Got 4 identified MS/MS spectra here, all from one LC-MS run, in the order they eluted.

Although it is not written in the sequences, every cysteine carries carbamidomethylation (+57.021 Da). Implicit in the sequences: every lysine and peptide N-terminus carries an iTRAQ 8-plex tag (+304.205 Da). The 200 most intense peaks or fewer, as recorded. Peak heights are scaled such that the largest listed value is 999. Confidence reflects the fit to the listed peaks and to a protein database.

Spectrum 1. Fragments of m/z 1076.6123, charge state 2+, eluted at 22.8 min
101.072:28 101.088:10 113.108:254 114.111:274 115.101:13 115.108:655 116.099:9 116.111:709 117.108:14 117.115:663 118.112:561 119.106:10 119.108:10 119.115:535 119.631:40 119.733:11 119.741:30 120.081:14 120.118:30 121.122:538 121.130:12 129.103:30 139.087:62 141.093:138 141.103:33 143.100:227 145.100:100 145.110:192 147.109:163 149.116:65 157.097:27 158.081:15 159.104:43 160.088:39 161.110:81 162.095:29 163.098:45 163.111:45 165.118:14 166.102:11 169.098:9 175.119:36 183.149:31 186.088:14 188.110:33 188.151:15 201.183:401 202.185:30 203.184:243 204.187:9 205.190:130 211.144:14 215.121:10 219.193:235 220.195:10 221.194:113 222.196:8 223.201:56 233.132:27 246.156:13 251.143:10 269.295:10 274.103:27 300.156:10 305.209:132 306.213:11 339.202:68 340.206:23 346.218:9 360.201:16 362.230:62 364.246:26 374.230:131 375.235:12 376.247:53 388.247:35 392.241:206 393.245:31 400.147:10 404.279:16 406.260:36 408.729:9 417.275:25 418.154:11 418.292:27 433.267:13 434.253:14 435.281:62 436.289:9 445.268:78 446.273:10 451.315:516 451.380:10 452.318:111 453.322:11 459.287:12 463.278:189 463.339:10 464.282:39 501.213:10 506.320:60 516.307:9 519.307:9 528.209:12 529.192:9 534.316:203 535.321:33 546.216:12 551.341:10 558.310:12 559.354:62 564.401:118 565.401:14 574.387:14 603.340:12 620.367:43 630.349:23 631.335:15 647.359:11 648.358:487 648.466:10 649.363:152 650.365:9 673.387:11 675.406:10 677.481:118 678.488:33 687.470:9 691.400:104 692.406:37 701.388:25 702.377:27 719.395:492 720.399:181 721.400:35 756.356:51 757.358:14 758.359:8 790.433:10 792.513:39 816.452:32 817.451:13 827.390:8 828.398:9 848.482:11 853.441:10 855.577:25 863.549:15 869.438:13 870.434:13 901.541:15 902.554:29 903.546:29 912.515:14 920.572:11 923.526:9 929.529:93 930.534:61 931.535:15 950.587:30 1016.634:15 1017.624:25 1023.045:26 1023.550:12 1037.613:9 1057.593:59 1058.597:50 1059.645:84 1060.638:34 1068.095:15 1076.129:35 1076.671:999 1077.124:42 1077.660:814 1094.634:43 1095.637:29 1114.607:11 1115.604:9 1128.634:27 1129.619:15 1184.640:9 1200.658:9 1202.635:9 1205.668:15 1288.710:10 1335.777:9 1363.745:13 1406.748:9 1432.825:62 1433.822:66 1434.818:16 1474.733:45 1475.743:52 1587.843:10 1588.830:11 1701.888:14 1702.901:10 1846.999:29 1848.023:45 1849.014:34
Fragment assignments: 101.072 [imm(Q)], 113.108 [reporter ion], 114.111 [reporter ion], 115.108 [reporter ion], 116.111 [reporter ion], 117.108 [reporter ion], 117.115 [reporter ion], 118.112 [reporter ion], 119.106 [reporter ion], 119.108 [reporter ion], 119.115 [reporter ion], 120.118 [reporter ion], 121.122 [reporter ion], 141.103 [int(AP-CO)], 169.098 [int(AP)], 183.149 [int(PI-CO)], 186.088 [int(AN)], 211.144 [int(PI)], 274.103 [int(SAD)], 300.156 [int(ADI)], 305.209 [intact tag], 306.213 [intact tag iso1], 339.202 [int(PIQ)], 340.206 [int(PIQ) iso1], 364.246 [a1+], 392.241 [b1+], 393.245 [b1+ iso1], 435.281 [a2+], 445.268 [b2-H2O+], 446.273 [b2-H2O+ iso1], 451.315 [y1+], 452.318 [y1+ iso1], 453.322 [y1+ iso2], 463.278 [b2+], 464.282 [b2+ iso1], 506.320 [a3+], 516.307 [b3-H2O+], 534.316 [b3+], 535.321 [b3+ iso1], 564.401 [y2+], 565.401 [y2+ iso1], 603.340 [y9-NH3++], 620.367 [a4+], 630.349 [b4-H2O+], 631.335 [b4-NH3+], 648.358 [b4+], 649.363 [b4+ iso1], 650.365 [b4+ iso2], 677.481 [y3+], 678.488 [y3+ iso1], 691.400 [a5+], 692.406 [a5+ iso1], 701.388 [b5-H2O+], 702.377 [b5-NH3+], 719.395 [b5+], 720.399 [b5+ iso1], 721.400 [b5+ iso2], 792.513 [y4+], 816.452 [b6+], 817.451 [b6+ iso1], 863.549 [y5+], 901.541 [a7+], 912.515 [b7-NH3+], 929.529 [b7+], 930.534 [b7+ iso1], 931.535 [b7+ iso2], 950.587 [y6+], 1037.613 [y7+], 1057.593 [b8+], 1058.597 [b8+ iso1], 1094.634 [y8+], 1095.637 [y8+ iso1], 1114.607 [b9+], 1115.604 [b9+ iso1], 1205.668 [y9-NH3+], 1335.777 [y10+], 1432.825 [y11+], 1433.822 [y11+ iso1], 1434.818 [y11+ iso2], 1474.733 [b13+], 1475.743 [b13+ iso1], 1587.843 [b14+]
Call: SAANAPIQGSSADIIK selected as M+1
P(correct): 99%
Molecular formula: C79[13C]14H159N25[15N]2O30
Source protein: DNA polymerase I (polA, B0JWF3)
Taxon: Microcystis aeruginosa

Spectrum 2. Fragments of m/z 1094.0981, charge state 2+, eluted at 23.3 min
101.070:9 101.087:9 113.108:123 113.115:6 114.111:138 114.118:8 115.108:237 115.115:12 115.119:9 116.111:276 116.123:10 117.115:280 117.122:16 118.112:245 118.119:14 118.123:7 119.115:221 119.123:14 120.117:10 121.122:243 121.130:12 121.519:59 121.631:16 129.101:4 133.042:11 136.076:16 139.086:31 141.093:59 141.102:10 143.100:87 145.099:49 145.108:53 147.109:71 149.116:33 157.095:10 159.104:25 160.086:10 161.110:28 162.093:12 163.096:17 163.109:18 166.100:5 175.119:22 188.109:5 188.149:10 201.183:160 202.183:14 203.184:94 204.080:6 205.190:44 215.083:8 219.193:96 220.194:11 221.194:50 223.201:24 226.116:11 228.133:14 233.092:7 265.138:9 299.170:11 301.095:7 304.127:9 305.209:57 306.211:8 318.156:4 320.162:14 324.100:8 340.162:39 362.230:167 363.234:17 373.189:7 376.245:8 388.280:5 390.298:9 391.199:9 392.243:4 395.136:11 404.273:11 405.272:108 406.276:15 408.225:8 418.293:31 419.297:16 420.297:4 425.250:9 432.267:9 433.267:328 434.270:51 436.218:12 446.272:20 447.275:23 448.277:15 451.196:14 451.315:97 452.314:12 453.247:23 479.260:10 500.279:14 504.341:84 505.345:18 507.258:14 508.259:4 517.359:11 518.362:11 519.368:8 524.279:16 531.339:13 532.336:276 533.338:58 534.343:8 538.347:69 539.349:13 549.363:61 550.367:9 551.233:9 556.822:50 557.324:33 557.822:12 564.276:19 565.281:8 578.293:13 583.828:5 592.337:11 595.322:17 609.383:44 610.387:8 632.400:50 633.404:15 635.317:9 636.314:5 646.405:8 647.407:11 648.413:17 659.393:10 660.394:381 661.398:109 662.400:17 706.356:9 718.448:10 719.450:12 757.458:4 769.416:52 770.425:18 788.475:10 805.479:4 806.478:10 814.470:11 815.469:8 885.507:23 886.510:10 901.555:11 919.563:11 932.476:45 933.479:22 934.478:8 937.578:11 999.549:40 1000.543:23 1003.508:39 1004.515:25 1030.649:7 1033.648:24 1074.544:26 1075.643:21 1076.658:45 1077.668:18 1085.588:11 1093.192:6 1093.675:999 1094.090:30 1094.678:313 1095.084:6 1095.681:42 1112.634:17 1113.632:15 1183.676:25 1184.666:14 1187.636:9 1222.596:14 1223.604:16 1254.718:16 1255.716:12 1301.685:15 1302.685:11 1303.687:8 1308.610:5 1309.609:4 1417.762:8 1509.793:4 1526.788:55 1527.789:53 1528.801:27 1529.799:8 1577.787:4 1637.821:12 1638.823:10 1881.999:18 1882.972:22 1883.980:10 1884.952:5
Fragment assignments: 101.070 [imm(Q)], 113.108 [reporter ion], 113.115 [reporter ion], 114.111 [reporter ion], 114.118 [reporter ion], 115.108 [reporter ion], 115.115 [reporter ion], 115.119 [reporter ion], 116.111 [reporter ion], 116.123 [reporter ion], 117.115 [reporter ion], 117.122 [reporter ion], 118.112 [reporter ion], 118.119 [reporter ion], 119.115 [reporter ion], 119.123 [reporter ion], 120.117 [reporter ion], 121.122 [reporter ion], 133.042 [imm(C(cam))], 136.076 [imm(Y)], 226.116 [int(QP)], 228.133 [int(VQ)], 299.170 [int(AVQ)], 305.209 [intact tag], 306.211 [intact tag iso1], 324.100 [int(YC)], 340.162 [int(PGAN)], 362.230 [b1+], 363.234 [b1+ iso1], 395.136 [int(AYC)], 405.272 [a2+], 406.276 [a2+ iso1], 433.267 [b2+], 434.270 [b2+ iso1], 451.315 [y1+], 452.314 [y1+ iso1], 453.247 [int(PGANL)], 504.341 [a3+], 505.345 [a3+ iso1], 524.279 [int(PGANLA)], 532.336 [b3+], 533.338 [b3+ iso1], 534.343 [b3+ iso2], 538.347 [y2+], 539.349 [y2+ iso1], 609.383 [y3+], 610.387 [y3+ iso1], 632.400 [a4+], 633.404 [a4+ iso1], 660.394 [b4+], 661.398 [b4+ iso1], 662.400 [b4+ iso2], 706.356 [y11-H2O++], 757.458 [b5+], 769.416 [y4+], 770.425 [y4+ iso1], 814.470 [b6+], 815.469 [b6+ iso1], 885.507 [b7+], 886.510 [b7+ iso1], 932.476 [y5+], 933.479 [y5+ iso1], 934.478 [y5+ iso2], 999.549 [b8+], 1003.508 [y6+], 1004.515 [y6+ iso1], 1074.544 [y7+], 1112.634 [b9+], 1113.632 [b9+ iso1], 1183.676 [b10+], 1187.636 [y8+], 1254.718 [b11+], 1255.716 [b11+ iso1], 1301.685 [y9+], 1302.685 [y9+ iso1], 1303.687 [y9+ iso2], 1417.762 [b12+], 1526.788 [y12+], 1527.789 [y12+ iso1], 1528.801 [y12+ iso2], 1529.799 [y12+ iso3], 1577.787 [b13+], 1637.821 [y13-NH3+], 1638.823 [y13-NH3+ iso1]
Call: GAVQPGANLAAYCASK selected as M+1
P(correct): 99%
Molecular formula: C81[13C]14H156N26[15N]2O28S
Source protein: Short-chain dehydrogenase/reductase family oxidoreductase (MAE_14650, B0JU99)
Taxon: Microcystis aeruginosa

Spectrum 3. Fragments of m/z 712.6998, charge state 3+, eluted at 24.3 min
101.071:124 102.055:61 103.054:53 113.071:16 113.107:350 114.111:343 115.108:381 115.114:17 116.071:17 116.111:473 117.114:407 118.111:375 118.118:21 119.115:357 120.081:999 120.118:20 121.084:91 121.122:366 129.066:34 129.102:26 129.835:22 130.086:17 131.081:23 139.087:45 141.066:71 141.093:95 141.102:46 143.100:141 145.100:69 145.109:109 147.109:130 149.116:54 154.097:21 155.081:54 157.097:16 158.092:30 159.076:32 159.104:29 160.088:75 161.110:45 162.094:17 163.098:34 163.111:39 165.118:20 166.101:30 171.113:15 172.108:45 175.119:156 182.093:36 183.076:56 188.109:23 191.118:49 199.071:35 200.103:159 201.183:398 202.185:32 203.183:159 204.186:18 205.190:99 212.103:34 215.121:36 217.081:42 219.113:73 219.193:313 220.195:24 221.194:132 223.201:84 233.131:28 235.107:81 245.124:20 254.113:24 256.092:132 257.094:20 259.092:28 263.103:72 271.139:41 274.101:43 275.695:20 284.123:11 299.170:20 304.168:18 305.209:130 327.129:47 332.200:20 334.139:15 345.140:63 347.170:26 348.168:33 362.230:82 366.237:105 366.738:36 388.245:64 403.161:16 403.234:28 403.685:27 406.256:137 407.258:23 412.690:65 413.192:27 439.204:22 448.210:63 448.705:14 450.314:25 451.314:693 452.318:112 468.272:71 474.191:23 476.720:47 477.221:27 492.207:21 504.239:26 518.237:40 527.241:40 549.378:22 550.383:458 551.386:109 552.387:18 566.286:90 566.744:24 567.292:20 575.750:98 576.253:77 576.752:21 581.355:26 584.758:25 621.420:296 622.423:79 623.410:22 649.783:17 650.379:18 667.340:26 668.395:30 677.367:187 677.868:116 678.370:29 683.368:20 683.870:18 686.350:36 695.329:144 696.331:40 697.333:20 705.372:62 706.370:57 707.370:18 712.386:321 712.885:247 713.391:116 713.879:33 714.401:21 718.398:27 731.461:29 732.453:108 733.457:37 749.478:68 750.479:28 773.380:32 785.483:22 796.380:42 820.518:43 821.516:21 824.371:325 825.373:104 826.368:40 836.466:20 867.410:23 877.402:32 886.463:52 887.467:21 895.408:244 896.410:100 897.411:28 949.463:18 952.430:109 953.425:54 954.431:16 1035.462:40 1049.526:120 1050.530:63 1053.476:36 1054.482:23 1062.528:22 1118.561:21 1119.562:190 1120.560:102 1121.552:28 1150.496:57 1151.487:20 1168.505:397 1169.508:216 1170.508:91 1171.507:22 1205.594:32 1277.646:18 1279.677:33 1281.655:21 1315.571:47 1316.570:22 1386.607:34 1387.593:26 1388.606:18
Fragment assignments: 101.071 [imm(Q)], 102.055 [imm(E)], 113.107 [reporter ion], 114.111 [reporter ion], 115.108 [reporter ion], 115.114 [reporter ion], 116.111 [reporter ion], 117.114 [reporter ion], 118.111 [reporter ion], 118.118 [reporter ion], 119.115 [reporter ion], 120.118 [reporter ion], 121.122 [reporter ion], 256.092 [int(GTD-H2O)], 257.094 [int(GTD-H2O) iso1], 271.139 [int(AQA)], 274.101 [int(GTD)], 275.695 [y2++], 299.170 [int(QAV)], 305.209 [intact tag], 334.139 [int(DFA)], 345.140 [int(AGTD)], 347.170 [int(FAQ)], 406.256 [b1+], 407.258 [b1+ iso1], 451.314 [y1+], 452.318 [y1+ iso1], 550.383 [y2+], 551.386 [y2+ iso1], 552.387 [y2+ iso2], 566.286 [b2+], 567.292 [b2+ iso1], 621.420 [y3+], 622.423 [y3+ iso1], 667.340 [a3+], 695.329 [b3+], 696.331 [b3+ iso1], 697.333 [b3+ iso2], 732.453 [y4-NH3+], 733.457 [y4-NH3+ iso1], 749.478 [y4+], 750.479 [y4+ iso1], 796.380 [a4+], 820.518 [y5+], 821.516 [y5+ iso1], 824.371 [b4+], 825.373 [b4+ iso1], 867.410 [a5+], 877.402 [b5-H2O+], 895.408 [b5+], 896.410 [b5+ iso1], 897.411 [b5+ iso2], 952.430 [b6+], 953.425 [b6+ iso1], 954.431 [b6+ iso2], 1035.462 [b7-H2O+], 1053.476 [b7+], 1054.482 [b7+ iso1], 1150.496 [b8-H2O+], 1168.505 [b8+], 1169.508 [b8+ iso1], 1170.508 [b8+ iso2], 1171.507 [b8+ iso3], 1315.571 [b9+], 1316.570 [b9+ iso1], 1386.607 [b10+]
Call: TCEEAGTDFAQAVK selected as M+1
P(correct): 99%
Molecular formula: C77[13C]14H147N23[15N]2O31S
Source protein: Flavoprotein (MAE_61610, B0JKC9)
Taxon: Microcystis aeruginosa

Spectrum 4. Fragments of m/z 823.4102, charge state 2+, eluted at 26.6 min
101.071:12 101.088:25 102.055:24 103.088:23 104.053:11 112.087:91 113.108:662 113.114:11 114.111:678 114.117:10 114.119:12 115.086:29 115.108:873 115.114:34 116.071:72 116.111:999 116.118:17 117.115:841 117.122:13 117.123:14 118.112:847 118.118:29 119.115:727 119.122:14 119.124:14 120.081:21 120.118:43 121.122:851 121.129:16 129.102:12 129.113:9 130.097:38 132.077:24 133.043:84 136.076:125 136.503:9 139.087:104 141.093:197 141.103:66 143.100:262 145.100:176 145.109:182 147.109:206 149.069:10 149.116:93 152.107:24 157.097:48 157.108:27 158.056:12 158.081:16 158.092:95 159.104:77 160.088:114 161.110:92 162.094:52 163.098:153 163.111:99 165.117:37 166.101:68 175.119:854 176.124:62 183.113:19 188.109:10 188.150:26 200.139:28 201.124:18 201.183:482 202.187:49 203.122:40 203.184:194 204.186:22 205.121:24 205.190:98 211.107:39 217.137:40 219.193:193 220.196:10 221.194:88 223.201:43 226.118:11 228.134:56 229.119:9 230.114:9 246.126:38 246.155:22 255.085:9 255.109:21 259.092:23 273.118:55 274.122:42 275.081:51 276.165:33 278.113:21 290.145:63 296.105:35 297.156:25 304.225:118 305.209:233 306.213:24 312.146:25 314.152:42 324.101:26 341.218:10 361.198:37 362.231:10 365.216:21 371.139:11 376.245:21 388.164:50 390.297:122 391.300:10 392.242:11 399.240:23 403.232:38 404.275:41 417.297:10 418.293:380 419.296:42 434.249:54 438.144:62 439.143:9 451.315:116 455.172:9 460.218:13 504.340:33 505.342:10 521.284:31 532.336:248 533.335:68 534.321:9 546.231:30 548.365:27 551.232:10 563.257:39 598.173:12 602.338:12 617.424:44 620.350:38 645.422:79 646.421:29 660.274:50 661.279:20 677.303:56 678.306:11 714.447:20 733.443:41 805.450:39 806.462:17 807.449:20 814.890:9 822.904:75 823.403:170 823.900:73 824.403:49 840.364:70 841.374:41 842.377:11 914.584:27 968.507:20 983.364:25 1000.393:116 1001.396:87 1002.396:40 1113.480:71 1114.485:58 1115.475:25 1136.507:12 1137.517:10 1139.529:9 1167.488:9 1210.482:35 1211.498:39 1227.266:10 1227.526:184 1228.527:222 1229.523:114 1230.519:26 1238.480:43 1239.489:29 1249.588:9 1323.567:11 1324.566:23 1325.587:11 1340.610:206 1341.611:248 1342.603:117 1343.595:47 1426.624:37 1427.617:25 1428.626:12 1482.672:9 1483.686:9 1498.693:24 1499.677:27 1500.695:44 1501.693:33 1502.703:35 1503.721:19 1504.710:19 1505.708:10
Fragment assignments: 112.087 [imm(R-NH3)], 113.108 [reporter ion], 113.114 [reporter ion], 114.111 [reporter ion], 114.117 [reporter ion], 114.119 [reporter ion], 115.108 [reporter ion], 115.114 [reporter ion], 116.111 [reporter ion], 116.118 [reporter ion], 117.115 [reporter ion], 117.122 [reporter ion], 118.112 [reporter ion], 118.118 [reporter ion], 119.115 [reporter ion], 119.122 [reporter ion], 120.118 [reporter ion], 121.122 [reporter ion], 129.113 [imm(R)], 133.043 [imm(C(cam))], 136.076 [imm(Y)], 157.108 [y1-H2O+], 158.092 [y1-NH3+], 175.119 [y1+], 176.124 [y1+ iso1], 273.118 [y2-NH3+], 290.145 [y2+], 305.209 [intact tag], 306.213 [intact tag iso1], 388.164 [int(NIC)], 390.297 [a1+], 391.300 [a1+ iso1], 403.232 [y3+], 418.293 [b1+], 419.296 [b1+ iso1], 438.144 [int(CYN)], 439.143 [int(CYN) iso1], 504.340 [a2+], 505.342 [a2+ iso1], 532.336 [b2+], 533.335 [b2+ iso1], 546.231 [y4-NH3+], 563.257 [y4+], 598.173 [int(CYNC)], 617.424 [a3+], 645.422 [b3+], 646.421 [b3+ iso1], 660.274 [y5-NH3+], 661.279 [y5-NH3+ iso1], 677.303 [y5+], 678.306 [y5+ iso1], 805.450 [b4+], 822.904 [parent++], 823.403 [parent++ iso1], 823.900 [parent++ iso2], 824.403 [parent++ iso3], 840.364 [y6+], 841.374 [y6+ iso1], 842.377 [y6+ iso2], 968.507 [b5+], 983.364 [y7-NH3+], 1000.393 [y7+], 1001.396 [y7+ iso1], 1002.396 [y7+ iso2], 1113.480 [y8+], 1114.485 [y8+ iso1], 1210.482 [y9-NH3+], 1227.526 [y9+], 1228.527 [y9+ iso1], 1229.523 [y9+ iso2], 1230.519 [y9+ iso3]
Call: INICYNCIDR selected as M+1
P(correct): 99%
Molecular formula: C62[13C]7H113N20[15N]O21S2
Source protein: Acetyl-coenzyme A synthetase (acsA, B0JJ36)
Taxon: Microcystis aeruginosa

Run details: Sample species: Microcystis aeruginosa. The study asks how phosphorus limitation changes the proteome of the bloom-forming cyanobacterium Microcystis aeruginosa FACHB-905 and its microcystin production. Cultures were grown for 7 days at 5.4, 0.054 or 0 mg/L phosphorus, and biological replicates were combined in one 8-plex iTRAQ experiment. The runs are the 15 SCX fractions of that single labelled mixture. Cells ground in liquid nitrogen, TCA/acetone precipitation, SDT lysis, FASP trypsin digestion, 8-plex iTRAQ labelling, pooled, SCX fractionation into 15 fractions, C18 nanoLC-MS/MS (60 min) on Q Exactive, positive mode, top-10 HCD. The sample: strain: FACHB-905; material: cells; medium: BG-11 with varied phosphorus; time: 7 days; mixed conditions: phosphorus 5.4 mg/L (2 replicates), 0.054 mg/L (3 replicates), 0 mg/L (3 replicates); fraction: SCX fraction 5. Cleavage enzyme: trypsin. Fragmentation by HCD; spectra measured on Q Exactive HF.